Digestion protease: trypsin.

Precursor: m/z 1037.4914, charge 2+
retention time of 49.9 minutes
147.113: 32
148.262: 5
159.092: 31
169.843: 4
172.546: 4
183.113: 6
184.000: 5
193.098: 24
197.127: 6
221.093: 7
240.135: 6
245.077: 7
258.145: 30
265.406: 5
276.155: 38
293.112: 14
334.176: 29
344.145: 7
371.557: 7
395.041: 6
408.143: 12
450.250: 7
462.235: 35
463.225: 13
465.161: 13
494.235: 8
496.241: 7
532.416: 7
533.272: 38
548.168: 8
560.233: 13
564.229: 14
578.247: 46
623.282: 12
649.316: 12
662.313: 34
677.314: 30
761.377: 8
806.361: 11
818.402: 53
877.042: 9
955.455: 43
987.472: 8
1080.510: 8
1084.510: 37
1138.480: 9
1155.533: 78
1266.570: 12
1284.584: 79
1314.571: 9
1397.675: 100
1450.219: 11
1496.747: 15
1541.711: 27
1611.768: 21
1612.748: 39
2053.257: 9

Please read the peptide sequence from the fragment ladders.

Given a precursor m/z of 1037.4914 and a charge of 2+, the neutral mass equals 2072.968 Da.

Here is the y series, read from the C-terminus and starting from water plus a proton (19.018):
y1 147.113: +128.095 = K
y2 276.155: +129.042 = E
y3 462.235: +186.080 = W
y4 533.272: +71.037 = A
y5 662.313: +129.041 = E
y6 761.377: +99.064 = V
y7 818.402: +57.025 = G
y8 955.455: +137.053 = H
y9 1084.510: +129.055 = E
y10 1155.533: +71.023 = A
y11 1284.584: +129.051 = E
y12 1397.675: +113.091 = L/I
y13 1496.747: +99.072 = V
y14 1611.768: +115.021 = D
What remains between the final y ion and the whole peptide (MH+)? 462.21 = an open gap

b series read N-terminus first; origin at a proton (1.007):
b? 334.176: +333.169 = an open gap
b? 463.225: +129.049 = E
b? 578.247: +115.022 = D
b? 677.314: +99.067 = V
b? 1541.711: +864.397 = an open gap
b? 1612.748: +71.037 = A
Last b ion to MH+ minus water: 443.22 = an open gap

Together the steps give {333.169}EDVLEAEHGVEAWEK, with each open stretch written as its mass. Mass does not tell L from I, so L stands for either.

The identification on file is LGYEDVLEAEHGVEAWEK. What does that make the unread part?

The gap of 333.169 is LGY, calculated 333.169.
The peptide's calculated mass is 2072.969 Da.

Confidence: confident
Marked peaks: y_1 (147.113), y_2 (276.155), y_3 (462.235), y_4 (533.272), y_5 (662.313), y_6 (761.377), y_7 (818.402), y_8 (955.455), y_9 (1084.510), y_10 (1155.533), y_11 (1284.584), y_12 (1397.675), y_13 (1496.747), y_14 (1611.768), b_3 (334.176), b_4 (463.225), b_5 (578.247), b_6 (677.314), b_14 (1541.711), b_15 (1612.748), y_2-H2O (258.145), y_11-H2O (1266.570), b_5-H2O (560.233), a_6 (649.316), int. GY-CO (193.098), int. GY (221.093), int. ED (245.077), int. YE (293.112), int. EDV (344.145), int. YED (408.143), int. GYED (465.161), Imm-W (159.092)